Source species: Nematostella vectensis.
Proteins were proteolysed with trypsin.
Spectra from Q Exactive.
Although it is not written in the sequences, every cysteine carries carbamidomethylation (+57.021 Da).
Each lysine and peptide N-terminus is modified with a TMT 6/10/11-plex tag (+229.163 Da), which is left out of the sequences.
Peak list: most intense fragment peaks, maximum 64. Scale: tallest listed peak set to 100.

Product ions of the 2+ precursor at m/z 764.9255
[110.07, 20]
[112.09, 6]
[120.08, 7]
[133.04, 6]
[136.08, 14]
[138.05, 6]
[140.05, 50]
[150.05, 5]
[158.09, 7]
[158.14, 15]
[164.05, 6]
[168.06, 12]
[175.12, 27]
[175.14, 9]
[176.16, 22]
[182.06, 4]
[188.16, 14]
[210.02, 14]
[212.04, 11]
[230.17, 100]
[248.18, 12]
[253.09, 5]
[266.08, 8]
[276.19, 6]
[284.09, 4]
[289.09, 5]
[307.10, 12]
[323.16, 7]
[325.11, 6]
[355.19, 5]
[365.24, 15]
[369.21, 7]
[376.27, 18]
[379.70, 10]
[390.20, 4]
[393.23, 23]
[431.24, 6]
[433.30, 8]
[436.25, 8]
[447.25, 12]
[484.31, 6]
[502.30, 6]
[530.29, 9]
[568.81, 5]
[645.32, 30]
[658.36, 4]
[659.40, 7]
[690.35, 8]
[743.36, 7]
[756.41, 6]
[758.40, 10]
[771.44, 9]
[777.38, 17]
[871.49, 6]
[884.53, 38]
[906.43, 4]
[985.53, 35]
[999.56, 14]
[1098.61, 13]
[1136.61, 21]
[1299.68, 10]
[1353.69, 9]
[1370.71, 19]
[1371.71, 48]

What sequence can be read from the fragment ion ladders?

Precursor neutral mass is 1527.836 Da (m/z 764.9255, charge state 2+).

y ladder, starting at 19.018 for water plus a proton, read from the C-terminus:
y1 175.12: +156.10 = R
y(n) 431.24: +256.12 = tentatively Q + Q
y(n) 658.36: +227.12 = possibly A + R, or L/I + N, or Q + V
y(n) 771.44: +113.08 = L/I
y(n) 884.53: +113.09 = L/I
y(n) 999.56: +115.03 = D
y(n) 1136.61: +137.05 = H
From the final y ion to the full peptide (MH+): 392.23 = Y with the terminal +229.16

The b ladder begins at 1.007 (a proton) and is read from the N-terminus:
b1 393.23: +392.22 = Y with the terminal +229.16
b2 530.29: +137.06 = H
b3 645.32: +115.03 = D
b4 758.40: +113.08 = L/I
b5 871.49: +113.09 = L/I
b6 985.53: +114.04 = N
b7 1098.61: +113.08 = L/I

Partial sequence: YHDLLNL[256.12 Da]R. Read L as L or I.

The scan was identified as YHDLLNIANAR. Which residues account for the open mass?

The gap of 256.12 is ANA, calculated 256.117.
Total: 1527.836 Da calculated, 1527.836 Da from the precursor.

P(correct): 0.99
Fragment annotation:
110.07  immonium H
112.09  immonium R-NH3
136.08  immonium Y
158.09  y(1)-NH3
175.12  y(1)
230.17  cleaved tag
365.24  a(1)
393.23  b(1)
431.24  y(4)
436.25  b(5)++
502.30  a(2)
530.29  b(2)
568.81  y(10)++
645.32  b(3)
658.36  y(6)
756.41  precursor-NH3++
758.40  b(4)
771.44  y(7)
871.49  b(5)
884.53  y(8)
985.53  b(6)
999.56  y(9)
1098.61  b(7)
1136.61  y(10)